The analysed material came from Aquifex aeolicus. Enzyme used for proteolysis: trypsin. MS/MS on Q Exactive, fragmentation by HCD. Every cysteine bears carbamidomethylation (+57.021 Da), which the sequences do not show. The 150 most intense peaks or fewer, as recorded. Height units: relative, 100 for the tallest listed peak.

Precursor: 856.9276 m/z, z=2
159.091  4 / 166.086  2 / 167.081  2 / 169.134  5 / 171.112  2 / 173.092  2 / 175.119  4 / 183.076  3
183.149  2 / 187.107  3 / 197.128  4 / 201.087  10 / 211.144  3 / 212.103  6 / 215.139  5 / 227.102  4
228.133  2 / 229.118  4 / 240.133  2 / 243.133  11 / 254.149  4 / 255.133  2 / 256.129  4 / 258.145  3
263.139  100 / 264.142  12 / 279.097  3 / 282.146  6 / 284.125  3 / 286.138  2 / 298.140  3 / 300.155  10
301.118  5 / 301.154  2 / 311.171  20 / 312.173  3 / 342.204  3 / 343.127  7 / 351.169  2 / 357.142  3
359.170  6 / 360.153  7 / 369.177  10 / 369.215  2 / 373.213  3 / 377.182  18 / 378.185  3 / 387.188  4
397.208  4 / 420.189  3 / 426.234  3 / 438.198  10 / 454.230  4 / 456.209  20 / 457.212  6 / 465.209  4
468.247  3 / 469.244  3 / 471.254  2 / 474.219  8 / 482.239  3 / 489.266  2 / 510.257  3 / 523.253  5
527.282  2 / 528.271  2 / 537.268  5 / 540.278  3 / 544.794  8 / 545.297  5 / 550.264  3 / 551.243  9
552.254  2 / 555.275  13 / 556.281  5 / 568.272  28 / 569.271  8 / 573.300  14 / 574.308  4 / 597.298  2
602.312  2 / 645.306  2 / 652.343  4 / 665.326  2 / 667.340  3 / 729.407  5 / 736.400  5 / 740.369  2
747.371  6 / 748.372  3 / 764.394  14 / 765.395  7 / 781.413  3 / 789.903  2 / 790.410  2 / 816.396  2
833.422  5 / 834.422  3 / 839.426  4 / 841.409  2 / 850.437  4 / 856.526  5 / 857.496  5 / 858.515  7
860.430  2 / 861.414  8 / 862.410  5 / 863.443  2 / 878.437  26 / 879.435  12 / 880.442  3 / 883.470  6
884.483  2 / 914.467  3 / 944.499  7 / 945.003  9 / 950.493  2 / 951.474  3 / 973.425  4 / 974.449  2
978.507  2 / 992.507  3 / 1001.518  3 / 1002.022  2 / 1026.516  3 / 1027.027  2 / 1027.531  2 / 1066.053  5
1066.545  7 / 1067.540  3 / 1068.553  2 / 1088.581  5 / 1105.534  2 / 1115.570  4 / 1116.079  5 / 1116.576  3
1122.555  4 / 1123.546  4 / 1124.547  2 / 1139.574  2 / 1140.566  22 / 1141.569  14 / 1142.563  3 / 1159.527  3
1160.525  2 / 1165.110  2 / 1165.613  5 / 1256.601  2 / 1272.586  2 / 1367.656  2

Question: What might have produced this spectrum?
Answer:
1. EAVSSVPEGLGNPVNPF | 0.99

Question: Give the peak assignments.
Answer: y(1)+ = 166.09, VP-CO internal = 169.13, AV internal = 171.11, a(2)+ = 173.09, b(2)-H2O+ = 183.08, VS internal = 187.11, VP internal = 197.13, b(2)+ = 201.09, NP internal = 212.10, PE internal = 227.10, GLG internal = 228.13, AVS-H2O internal = 240.13, AVS internal = 258.15, y(2)+ = 263.14, y(2)+ M+1 = 264.14, b(3)-H2O+ = 282.15, PEG internal = 284.13, b(3)+ = 300.16, NPV internal = 311.17, NPV internal M+1 = 312.17, y(3)-H2O+ = 359.17, y(3)-NH3+ = 360.15, b(4)-H2O+ = 369.18, y(3)+ = 377.18, y(3)+ M+1 = 378.19, b(4)+ = 387.19, PEGL internal = 397.21, PEGLG internal = 454.23, b(5)-H2O+ = 456.21, b(5)-H2O+ M+1 = 457.21, b(5)+ = 474.22, b(6)-H2O+ = 555.28, b(6)-H2O+ M+1 = 556.28, PEGLGN internal = 568.27, PEGLGN internal M+1 = 569.27, y(5)+ = 573.30, y(5)+ M+1 = 574.31, y(9)+ = 914.47, b(10)-H2O+ = 951.47, b(11)+ = 1026.52

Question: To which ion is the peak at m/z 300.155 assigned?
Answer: The identity of the m/z 300.155 peak is b(3)+: the first 3 residues (EAV), charge 1+.

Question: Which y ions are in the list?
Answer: y1, y2, y3, y5 and y9.

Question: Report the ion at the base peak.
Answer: Peak m/z 263.139 -> y(2)+: the last 2 residues (PF), charge 1+.